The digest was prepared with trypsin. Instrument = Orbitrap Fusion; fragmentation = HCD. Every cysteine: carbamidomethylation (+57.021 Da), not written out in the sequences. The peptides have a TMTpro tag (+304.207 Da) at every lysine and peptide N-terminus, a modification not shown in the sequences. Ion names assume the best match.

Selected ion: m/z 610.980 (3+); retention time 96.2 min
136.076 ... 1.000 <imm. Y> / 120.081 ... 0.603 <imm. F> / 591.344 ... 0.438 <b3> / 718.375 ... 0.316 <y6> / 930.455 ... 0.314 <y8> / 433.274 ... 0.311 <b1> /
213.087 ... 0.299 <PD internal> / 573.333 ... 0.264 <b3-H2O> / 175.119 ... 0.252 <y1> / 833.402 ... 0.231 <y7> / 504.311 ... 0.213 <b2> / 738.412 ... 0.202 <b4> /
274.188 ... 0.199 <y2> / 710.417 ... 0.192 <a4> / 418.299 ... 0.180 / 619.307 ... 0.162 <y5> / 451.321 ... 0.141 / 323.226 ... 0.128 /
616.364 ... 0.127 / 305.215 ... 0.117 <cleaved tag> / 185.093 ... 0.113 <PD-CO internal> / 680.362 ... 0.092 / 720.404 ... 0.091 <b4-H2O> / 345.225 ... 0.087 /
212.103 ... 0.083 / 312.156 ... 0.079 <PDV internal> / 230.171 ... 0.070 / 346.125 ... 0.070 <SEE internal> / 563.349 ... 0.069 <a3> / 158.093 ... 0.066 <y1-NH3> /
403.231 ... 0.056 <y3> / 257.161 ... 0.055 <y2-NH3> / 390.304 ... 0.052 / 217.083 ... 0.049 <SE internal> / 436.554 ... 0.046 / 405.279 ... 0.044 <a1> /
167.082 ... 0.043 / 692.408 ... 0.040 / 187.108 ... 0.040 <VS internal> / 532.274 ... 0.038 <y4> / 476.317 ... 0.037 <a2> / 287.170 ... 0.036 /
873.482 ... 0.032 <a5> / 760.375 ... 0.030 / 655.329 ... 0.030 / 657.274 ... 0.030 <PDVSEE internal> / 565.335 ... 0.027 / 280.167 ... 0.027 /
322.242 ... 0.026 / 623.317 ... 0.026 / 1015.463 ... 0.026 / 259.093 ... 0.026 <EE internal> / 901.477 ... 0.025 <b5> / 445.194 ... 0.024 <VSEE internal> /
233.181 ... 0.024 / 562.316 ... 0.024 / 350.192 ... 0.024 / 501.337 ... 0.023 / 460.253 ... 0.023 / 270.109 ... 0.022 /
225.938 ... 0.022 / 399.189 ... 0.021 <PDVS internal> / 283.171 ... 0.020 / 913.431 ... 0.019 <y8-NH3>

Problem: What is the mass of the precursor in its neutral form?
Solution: By the relation M = (m/z − 1.00728) × 3, M is 1829.918 Da.

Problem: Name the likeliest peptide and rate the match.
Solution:
* QASFYPDVSEEVR, 0.99